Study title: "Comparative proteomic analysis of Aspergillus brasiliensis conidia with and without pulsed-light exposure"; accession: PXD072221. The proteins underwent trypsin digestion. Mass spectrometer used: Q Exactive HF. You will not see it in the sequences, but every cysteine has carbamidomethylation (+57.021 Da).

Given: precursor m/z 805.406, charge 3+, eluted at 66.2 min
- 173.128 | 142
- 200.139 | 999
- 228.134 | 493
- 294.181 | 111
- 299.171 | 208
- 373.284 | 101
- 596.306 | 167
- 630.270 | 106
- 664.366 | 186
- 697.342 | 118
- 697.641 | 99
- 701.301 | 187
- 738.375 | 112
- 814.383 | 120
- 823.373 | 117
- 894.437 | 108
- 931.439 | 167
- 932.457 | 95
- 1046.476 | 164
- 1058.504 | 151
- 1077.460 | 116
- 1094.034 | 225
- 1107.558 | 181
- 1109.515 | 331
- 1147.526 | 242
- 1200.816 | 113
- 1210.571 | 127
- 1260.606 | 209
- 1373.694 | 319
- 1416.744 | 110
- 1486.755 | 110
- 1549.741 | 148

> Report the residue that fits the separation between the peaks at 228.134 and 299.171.
That is a gap of 71.037, so it matches alanine (A) (residue mass 71.037).

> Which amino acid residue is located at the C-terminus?
Residue: lysine (K).

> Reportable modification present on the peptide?
None to report.

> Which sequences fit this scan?
NLANYTGGHILLTDSFTSSQFK
Probability correct: 0.99

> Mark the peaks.
200.139 = a2+, 228.134 = b2+, 294.181 = y2+, 299.171 = b3+, 596.306 = y5+, 697.342 = y6+, 931.439 = y8+, 1046.476 = y9+, 1058.504 = y19++, 1094.034 = y20++, 1147.526 = y10+, 1260.606 = y11+, 1373.694 = y12+, 1486.755 = y13+

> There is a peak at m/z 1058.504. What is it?
m/z 1058.504: y19++, the last 19 residues (NYTGGHILLTDSFTSSQFK), charge 2+.

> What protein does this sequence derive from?
Protein transport protein SEC23 (ASPBRDRAFT_118387, A0A1L9UTT4), residues 363 to 384.